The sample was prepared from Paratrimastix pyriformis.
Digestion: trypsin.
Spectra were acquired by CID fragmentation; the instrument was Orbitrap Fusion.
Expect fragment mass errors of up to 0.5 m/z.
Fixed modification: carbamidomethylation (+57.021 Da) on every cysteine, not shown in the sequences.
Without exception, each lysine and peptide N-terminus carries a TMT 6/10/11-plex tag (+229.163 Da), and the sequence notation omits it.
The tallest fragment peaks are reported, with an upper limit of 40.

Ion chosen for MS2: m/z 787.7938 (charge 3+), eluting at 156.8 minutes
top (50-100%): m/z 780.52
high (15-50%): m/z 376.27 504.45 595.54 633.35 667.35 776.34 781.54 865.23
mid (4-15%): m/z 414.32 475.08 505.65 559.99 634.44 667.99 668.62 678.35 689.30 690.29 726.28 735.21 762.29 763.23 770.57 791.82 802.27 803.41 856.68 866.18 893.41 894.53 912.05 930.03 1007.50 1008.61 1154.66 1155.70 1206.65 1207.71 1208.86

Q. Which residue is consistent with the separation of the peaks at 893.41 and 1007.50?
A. The residue matching the gap of 114.09 is asparagine (N), residue mass 114.04.

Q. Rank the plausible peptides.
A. ALPGVIPASTAFNLFEQK
Estimated probability: 99%

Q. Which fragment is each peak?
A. 780.52 b6 or y4, 595.54 b11-H2O++, 504.45 y2 or y6++, 633.35 y3, 376.27 y1, 667.35 b5, 865.23 b15++, 414.32 b2, 634.44 y3 M+1, 1007.50 y6, 678.35 b12++, 1154.66 y7, 893.41 y5, 1155.70 y7 M+1, 1008.61 y6 M+1, 559.99 b10-H2O++, 735.21 b13++

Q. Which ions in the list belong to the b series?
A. b2, b5, b12, b13 and b15.

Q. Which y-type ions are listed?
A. y1, y3, y5, y6 and y7.